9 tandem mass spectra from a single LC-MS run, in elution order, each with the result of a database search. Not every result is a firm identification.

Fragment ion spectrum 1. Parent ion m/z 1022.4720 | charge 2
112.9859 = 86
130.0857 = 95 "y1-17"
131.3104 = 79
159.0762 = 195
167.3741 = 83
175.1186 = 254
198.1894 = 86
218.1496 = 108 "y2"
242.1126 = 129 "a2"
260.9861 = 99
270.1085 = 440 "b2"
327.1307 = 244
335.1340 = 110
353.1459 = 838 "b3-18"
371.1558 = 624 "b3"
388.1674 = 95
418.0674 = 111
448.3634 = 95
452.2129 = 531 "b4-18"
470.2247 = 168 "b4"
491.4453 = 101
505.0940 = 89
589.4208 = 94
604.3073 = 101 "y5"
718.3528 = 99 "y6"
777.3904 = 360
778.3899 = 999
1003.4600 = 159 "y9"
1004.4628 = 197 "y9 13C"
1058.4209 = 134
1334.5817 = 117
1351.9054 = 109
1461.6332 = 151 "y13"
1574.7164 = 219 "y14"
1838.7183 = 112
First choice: [+26.0157]-DQTVIQNTDGNNNEAWAK
ID confidence: 0.40

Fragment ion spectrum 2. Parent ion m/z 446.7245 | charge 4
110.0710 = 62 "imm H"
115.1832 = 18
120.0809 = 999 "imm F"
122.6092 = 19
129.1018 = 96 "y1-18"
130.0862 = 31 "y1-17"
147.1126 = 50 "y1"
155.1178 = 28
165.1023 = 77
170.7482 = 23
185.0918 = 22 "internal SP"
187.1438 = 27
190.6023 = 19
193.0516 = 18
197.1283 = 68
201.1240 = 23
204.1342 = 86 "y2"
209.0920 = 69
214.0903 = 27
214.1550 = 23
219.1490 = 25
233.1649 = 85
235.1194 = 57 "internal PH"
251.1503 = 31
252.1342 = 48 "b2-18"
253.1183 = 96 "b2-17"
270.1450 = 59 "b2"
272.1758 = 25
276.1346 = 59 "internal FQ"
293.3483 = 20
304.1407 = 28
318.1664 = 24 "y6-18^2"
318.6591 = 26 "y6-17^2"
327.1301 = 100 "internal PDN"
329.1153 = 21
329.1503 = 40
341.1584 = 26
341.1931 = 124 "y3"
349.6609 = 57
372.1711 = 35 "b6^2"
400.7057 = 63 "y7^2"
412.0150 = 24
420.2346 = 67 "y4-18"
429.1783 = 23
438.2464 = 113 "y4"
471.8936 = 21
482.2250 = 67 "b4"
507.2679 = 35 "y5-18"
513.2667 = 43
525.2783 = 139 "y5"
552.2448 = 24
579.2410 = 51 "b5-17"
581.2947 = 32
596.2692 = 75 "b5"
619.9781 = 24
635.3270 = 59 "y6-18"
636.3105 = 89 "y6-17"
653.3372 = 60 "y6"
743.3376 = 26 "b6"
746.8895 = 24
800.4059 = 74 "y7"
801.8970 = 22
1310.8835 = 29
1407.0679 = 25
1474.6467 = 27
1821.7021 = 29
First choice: [+26.0157]-DKPDNFQLFQSPHGK
ID confidence: 0.85
Theoretical neutral mass: 1782.8689 Da | Precursor error: -0.0 ppm | Protein: Serotransferrin (TF, Q29443) | Residues: 300-314

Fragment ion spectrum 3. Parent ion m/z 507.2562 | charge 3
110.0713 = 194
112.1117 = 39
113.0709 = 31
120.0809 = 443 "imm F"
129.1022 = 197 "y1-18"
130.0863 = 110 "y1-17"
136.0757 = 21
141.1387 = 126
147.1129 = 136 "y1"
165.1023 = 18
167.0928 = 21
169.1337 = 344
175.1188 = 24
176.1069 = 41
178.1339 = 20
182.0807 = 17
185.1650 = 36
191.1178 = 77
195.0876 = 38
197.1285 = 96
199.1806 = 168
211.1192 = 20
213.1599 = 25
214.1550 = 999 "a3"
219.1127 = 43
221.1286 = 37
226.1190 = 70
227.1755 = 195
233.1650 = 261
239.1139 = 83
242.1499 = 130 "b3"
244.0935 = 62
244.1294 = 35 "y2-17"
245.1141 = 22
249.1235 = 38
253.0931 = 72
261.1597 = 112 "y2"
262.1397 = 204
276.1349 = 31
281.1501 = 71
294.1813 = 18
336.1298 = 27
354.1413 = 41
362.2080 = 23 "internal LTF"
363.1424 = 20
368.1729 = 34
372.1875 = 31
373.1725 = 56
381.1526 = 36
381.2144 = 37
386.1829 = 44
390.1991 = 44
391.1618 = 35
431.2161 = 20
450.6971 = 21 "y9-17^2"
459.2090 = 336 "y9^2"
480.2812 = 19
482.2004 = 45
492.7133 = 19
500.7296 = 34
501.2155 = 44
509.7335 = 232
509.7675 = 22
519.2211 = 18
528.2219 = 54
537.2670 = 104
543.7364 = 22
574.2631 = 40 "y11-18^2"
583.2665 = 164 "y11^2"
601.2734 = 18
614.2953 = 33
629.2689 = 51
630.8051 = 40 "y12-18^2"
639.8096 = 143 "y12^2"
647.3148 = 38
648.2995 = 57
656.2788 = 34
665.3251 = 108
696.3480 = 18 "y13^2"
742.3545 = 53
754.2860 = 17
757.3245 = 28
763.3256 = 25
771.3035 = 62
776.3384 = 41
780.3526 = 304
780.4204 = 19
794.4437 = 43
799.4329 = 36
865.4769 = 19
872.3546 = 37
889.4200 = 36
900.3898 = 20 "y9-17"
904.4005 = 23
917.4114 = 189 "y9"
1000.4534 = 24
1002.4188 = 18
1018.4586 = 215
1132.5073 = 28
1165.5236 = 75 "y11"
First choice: AGILTFC[+57.0215]VGASQ[-17.0265]ANK
ID confidence: 0.20
Also possible: AGILTFC[+57.0215]VGASQAN[-17.0265]K [0.15]

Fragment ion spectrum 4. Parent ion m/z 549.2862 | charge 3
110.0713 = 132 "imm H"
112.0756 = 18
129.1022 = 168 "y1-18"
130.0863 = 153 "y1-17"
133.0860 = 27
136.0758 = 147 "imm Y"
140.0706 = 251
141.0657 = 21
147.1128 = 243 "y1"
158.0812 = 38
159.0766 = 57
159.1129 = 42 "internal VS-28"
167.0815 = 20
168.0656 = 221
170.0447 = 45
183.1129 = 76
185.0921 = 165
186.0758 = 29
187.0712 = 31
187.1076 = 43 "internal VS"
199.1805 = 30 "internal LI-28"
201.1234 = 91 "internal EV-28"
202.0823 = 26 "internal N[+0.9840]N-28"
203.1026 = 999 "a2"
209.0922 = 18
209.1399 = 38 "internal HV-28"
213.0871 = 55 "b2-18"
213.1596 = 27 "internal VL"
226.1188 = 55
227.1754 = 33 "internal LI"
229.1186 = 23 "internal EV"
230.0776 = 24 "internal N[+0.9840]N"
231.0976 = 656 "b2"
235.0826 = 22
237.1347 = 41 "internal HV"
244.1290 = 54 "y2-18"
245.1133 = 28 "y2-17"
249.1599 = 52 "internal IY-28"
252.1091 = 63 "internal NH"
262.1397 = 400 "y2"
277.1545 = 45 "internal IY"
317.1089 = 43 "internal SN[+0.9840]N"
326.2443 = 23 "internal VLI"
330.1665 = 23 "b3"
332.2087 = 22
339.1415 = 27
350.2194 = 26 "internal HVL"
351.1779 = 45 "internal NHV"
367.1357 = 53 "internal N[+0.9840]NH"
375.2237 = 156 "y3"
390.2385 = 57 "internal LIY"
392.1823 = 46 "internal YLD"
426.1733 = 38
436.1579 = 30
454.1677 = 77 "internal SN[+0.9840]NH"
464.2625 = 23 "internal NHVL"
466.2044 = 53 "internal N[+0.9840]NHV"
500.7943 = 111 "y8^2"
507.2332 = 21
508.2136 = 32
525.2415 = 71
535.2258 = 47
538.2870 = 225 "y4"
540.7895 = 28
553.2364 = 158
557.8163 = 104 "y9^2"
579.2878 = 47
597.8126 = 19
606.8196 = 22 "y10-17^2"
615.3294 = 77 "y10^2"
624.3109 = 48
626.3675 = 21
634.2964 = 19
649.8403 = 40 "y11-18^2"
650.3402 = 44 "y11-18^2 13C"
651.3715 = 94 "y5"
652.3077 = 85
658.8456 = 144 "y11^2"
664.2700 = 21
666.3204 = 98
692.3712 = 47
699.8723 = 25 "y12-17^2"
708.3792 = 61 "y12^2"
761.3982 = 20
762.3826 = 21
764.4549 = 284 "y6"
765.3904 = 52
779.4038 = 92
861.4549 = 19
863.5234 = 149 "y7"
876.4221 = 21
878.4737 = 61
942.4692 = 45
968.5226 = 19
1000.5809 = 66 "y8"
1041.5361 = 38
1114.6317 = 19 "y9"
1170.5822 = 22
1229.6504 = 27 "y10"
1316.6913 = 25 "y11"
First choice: TEVSN[+0.9840]NHVLIYLDK
ID confidence: 0.95
Elemental formula: C73H116N18O25 | Theoretical neutral mass: 1644.8359 Da | Precursor error: +0.5 ppm | Protein: Alpha-2-macroglobulin (A2M, Q7SIH1) | Residues: 1444-1457

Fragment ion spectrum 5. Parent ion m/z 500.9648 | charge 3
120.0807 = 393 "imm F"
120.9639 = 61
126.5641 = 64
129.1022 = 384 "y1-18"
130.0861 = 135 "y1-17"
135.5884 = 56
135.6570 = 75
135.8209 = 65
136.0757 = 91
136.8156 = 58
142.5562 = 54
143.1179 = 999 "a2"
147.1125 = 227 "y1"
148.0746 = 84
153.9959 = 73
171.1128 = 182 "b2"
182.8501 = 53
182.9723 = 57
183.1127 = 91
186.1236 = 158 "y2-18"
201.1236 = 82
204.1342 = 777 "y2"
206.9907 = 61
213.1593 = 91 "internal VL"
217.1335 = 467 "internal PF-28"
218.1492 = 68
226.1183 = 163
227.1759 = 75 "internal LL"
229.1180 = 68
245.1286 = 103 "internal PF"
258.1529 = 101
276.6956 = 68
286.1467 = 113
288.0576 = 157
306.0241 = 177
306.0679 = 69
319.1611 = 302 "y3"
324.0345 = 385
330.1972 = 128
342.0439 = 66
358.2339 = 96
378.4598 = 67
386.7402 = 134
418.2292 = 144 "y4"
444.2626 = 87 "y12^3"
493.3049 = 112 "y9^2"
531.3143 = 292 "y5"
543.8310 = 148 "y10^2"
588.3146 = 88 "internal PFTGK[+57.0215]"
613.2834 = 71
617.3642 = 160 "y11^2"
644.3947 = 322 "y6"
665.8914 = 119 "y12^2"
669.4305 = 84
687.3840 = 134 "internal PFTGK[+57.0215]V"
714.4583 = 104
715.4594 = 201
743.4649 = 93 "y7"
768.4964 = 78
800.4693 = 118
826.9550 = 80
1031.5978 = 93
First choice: GIPFTGK[+57.0215]VLLVDGK
ID confidence: 0.75

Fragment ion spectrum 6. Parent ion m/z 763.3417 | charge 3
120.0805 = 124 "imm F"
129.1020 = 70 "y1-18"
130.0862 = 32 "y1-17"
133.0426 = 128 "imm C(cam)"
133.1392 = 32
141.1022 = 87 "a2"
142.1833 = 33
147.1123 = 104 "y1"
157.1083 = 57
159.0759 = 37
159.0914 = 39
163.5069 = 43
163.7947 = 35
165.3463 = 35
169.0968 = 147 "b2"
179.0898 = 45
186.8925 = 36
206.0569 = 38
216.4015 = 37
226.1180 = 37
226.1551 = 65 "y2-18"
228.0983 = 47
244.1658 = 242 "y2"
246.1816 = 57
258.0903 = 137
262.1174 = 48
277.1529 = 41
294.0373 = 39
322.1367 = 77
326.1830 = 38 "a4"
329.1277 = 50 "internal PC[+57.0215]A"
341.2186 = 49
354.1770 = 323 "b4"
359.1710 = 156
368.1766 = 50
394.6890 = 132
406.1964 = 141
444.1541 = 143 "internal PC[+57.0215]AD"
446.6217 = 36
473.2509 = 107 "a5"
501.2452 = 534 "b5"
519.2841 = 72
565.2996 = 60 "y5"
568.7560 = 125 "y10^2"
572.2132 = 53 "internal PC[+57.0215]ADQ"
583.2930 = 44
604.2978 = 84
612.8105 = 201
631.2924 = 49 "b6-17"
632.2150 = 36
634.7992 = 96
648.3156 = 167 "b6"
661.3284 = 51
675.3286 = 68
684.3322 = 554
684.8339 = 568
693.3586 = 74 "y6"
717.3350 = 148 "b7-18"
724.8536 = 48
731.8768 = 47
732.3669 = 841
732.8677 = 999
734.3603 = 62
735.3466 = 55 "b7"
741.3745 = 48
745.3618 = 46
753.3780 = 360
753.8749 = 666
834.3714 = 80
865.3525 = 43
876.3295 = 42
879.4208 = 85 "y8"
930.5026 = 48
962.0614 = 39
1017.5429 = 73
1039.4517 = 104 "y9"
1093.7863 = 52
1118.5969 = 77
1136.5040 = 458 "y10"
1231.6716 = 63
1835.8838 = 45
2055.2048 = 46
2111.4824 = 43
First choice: [+26.0157]-AAANFFSASC[+57.0215]VPC[+57.0215]ADQSSFPK
ID confidence: 0.90
Theoretical neutral mass: 2287.0038 Da | Precursor error: -0.2 ppm | Protein: Serotransferrin (TF, Q29443) | Residues: 167-187

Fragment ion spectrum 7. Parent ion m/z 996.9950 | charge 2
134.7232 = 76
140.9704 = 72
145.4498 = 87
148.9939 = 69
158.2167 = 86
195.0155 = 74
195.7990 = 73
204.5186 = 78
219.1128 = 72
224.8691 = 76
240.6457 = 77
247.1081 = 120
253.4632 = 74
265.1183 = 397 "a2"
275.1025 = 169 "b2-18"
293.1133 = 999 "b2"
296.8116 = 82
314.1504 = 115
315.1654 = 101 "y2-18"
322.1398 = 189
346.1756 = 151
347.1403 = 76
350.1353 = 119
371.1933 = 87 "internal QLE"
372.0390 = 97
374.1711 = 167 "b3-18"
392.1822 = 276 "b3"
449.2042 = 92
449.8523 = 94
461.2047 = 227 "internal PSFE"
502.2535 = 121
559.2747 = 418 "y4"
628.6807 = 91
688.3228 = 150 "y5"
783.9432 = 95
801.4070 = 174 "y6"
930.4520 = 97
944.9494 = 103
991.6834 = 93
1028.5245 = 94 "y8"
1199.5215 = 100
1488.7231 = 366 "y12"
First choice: EYVLPSFEVQLEPEE[+57.0215]K
ID confidence: 0.35

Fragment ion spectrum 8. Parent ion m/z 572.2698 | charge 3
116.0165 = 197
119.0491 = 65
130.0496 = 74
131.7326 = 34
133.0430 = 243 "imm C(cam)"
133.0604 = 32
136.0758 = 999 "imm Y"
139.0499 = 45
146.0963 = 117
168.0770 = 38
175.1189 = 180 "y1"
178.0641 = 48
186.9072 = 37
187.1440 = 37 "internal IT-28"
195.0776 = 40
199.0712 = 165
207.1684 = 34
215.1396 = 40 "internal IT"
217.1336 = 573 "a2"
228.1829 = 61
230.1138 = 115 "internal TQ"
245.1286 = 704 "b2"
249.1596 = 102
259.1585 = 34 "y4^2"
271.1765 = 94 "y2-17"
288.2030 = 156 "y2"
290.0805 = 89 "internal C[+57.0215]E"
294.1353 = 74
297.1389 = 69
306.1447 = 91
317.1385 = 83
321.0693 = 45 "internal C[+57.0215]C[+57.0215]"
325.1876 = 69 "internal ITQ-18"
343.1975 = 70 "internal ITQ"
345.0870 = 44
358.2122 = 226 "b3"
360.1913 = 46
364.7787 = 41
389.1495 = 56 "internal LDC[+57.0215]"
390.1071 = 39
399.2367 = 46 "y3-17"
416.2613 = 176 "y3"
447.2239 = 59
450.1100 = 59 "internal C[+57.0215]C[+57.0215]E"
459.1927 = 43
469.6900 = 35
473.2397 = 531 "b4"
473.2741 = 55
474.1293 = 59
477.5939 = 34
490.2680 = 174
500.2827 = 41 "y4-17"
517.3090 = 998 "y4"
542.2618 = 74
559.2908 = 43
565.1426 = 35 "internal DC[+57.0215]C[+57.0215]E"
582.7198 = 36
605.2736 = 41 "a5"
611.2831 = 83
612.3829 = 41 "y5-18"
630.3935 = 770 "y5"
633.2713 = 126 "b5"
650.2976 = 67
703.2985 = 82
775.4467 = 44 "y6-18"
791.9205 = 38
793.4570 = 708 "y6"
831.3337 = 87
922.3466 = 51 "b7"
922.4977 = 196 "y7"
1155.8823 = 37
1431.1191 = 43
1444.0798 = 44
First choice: [+26.0157]-AFLDC[+57.0215]C[+57.0215]EYITQLR
ID confidence: 0.90
Theoretical neutral mass: 1713.7855 Da | Precursor error: +1.2 ppm | Protein: Complement C3 (C3, Q2UVX4) | Residues: 721-733

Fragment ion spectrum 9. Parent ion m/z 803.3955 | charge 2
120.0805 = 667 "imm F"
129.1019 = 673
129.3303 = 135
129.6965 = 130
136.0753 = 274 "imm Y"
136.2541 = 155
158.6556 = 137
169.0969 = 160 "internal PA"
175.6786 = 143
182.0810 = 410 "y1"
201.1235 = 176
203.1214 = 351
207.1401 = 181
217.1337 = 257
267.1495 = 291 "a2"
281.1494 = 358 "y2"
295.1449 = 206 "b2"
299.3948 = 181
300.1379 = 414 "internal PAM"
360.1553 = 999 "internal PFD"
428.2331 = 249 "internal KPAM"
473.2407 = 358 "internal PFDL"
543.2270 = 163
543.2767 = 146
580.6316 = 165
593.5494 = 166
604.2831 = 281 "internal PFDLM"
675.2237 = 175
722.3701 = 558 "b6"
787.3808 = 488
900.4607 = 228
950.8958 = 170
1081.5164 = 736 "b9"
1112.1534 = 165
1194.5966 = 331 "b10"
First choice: FFKPAMPFDLMVY
ID confidence: 0.99
Elemental formula: C80H112N14O17S2 | Theoretical neutral mass: 1604.7771 Da | Precursor error: -0.4 ppm | Protein: Complement C3 (C3, Q2UVX4) | Residues: 362-374

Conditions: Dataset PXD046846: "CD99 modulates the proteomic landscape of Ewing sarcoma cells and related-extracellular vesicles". Organism(s): Homo sapiens. The study asks how silencing of the surface molecule CD99 changes the proteome of Ewing sarcoma cells and their extracellular vesicles. Stable CD99-silenced (shRNA) and scrambled-control TC-71 cells were compared by label-free proteomics. This deposit holds the vesicle runs: two variants, each with two biological replicates injected twice. Peptides were generated by digestion with trypsin. Data acquired on Q Exactive.